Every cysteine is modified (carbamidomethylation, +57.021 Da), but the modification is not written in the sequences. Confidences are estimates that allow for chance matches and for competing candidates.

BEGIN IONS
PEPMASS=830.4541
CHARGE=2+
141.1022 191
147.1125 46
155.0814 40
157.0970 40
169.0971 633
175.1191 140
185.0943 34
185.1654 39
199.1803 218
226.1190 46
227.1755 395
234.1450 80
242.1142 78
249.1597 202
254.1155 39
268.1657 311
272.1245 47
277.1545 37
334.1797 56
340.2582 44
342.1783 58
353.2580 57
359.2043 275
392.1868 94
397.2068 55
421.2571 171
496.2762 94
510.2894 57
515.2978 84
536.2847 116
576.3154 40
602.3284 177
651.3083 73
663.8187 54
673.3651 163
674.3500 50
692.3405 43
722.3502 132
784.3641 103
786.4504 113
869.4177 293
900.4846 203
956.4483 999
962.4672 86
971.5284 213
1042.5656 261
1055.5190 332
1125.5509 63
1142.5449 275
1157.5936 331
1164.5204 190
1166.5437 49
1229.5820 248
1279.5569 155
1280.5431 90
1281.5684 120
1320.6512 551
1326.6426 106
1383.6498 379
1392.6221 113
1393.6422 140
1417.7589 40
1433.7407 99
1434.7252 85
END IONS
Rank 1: LLIYST(-h2o)SNLASGVPSR (prob. 0.35) / LLIYS(-h2o)TSNLASGVPSR (prob. 0.30) / LLIYSTS(-h2o)NLASGVPSR (prob. 0.30)
Protein: Immunoglobulin kappa variable 4-80 (Igkv4-80, A0A075B5L7)
Taxon: Mus musculus
Fragment annotation (best match): 175.1191 = y1 | 359.2043 = y3 | 515.2978 = y5 | 602.3284 = y6 | 673.3651 = y7 | 786.4504 = y8 | 900.4846 = y9 | 1157.5936 = y12 | 1320.6512 = y13 | 1433.7407 = y14 | 227.1755 = b2 | 340.2582 = b3 | 342.1783 = y3-NH3 | 199.1803 = a2

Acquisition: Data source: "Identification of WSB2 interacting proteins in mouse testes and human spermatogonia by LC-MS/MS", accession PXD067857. Species listed for the study: Homo sapiens and Mus musculus. Sample details: material: spermatogonia cell line lysate; treatment: control IgG pull-down. Enzyme used for proteolysis: trypsin. Data acquired on Orbitrap Fusion Lumos. Where isotope peaks gave a fragment's charge, it was converted to its singly charged m/z.